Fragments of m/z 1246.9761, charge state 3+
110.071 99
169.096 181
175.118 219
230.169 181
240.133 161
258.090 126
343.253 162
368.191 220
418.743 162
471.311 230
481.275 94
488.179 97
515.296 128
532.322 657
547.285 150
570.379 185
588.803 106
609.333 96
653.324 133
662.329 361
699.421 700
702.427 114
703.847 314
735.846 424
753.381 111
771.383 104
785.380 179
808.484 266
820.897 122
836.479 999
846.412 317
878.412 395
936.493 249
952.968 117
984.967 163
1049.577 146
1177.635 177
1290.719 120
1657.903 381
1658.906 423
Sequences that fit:
  (tmt)-LQVEHPC(cam)TEM(ox)VADVNLPAAQLQIAM(diox)GIPLFR 85%
Mods: a TMT 6/10/11-plex tag on the N-terminus, carbamidomethylation on C7, oxidation on M10 and dioxidation on M25 | Calculated mass: 3737.9146 Da | Precursor error: -2.2 ppm | Bond coverage: 20 of 30 | Source protein: Acetyl-CoA carboxylase 1 (Acaca, Q5SWU9) | Location: 441-471 | Neutral mass: 3737.906 Da
Peak assignments: 110.07 [Imm-H]; 169.10 [internal PA]; 175.12 [y1]; 230.17 [intact tag]; 240.13 [internal PAA]; 258.09 [internal PC(cam)]; 343.25 [b1]; 368.19 [internal PAAQ]; 418.74 [b5²⁺]; 471.31 [b2]; 481.28 [internal PAAQL]; 488.18 [internal PC(cam)TE]; 515.30 [y4-NH3]; 532.32 [y4]; 547.29 [b7²⁺]; 570.38 [b3]; 588.80 [b8-H2O²⁺]; 609.33 [internal PAAQLQ]; 653.32 [b9-H2O²⁺]; 662.33 [b9²⁺]; 699.42 [b4]; 702.43 [y6]; 735.85 [b10²⁺]; 785.38 [b11²⁺]; 808.48 [a5]; 820.90 [b12²⁺]; 836.48 [b5]; 878.41 [b13²⁺]; 936.49 [y8]; 984.97 [b15²⁺]; 1049.58 [y9]; 1177.64 [y10]; 1290.72 [y11]; 1657.90 [y15]; 1658.91 [y15 M+1]

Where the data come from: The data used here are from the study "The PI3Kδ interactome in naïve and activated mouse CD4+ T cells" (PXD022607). Sample source (organism): Mus musculus. Sample details: material: CD4+ T cell blasts; extract: streptavidin affinity purification; mixed: p110δ-AviTag vs control pull-down, unstimulated vs TCR-stimulated. Enzymatic digestion was performed using trypsin. Tandem mass spectra were obtained on Q Exactive Plus by means of HCD fragmentation.